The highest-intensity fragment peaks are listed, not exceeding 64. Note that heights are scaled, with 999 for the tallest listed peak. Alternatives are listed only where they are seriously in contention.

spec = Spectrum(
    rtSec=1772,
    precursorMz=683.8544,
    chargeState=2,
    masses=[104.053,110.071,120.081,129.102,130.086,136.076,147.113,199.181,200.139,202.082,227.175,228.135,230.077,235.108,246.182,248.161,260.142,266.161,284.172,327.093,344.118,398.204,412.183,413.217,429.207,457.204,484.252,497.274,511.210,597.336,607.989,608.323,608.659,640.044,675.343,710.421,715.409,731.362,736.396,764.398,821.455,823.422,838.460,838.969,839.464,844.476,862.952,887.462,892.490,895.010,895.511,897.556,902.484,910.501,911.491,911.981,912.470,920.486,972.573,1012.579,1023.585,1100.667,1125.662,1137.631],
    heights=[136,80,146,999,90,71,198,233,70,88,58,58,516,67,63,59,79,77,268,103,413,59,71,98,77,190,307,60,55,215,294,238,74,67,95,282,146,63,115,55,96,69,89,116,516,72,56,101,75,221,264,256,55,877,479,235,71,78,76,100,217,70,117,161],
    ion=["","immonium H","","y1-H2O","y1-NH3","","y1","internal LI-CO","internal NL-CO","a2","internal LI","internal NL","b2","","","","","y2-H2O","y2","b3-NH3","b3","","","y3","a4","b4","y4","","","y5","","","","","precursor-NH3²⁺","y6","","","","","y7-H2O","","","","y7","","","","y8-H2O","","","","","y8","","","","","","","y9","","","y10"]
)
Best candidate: NDNLAELIAEHK
Chance of being right: 0.99
Calculated monoisotopic mass: 1365.6888 Da; Bonds covered: 10 of 11; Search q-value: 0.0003; Source protein: Thioredoxin domain-containing protein (Celly_3028, F0RDA3); Taxon: Cellulophaga lytica; Peptide ends: one end was not made by the enzyme; Residues the ladder does not order: N1-D2

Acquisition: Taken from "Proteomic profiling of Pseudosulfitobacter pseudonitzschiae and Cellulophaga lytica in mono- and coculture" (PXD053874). The study's record names Cellulophaga lytica and Pseudosulfitobacter pseudonitzschiae. Recorded for this sample: material: cells from agar colonies; medium: RMAR agar (1.2% agar). The protein sample was treated with trypsin for digestion. Run on Orbitrap Exploris 480, fragmented with HCD.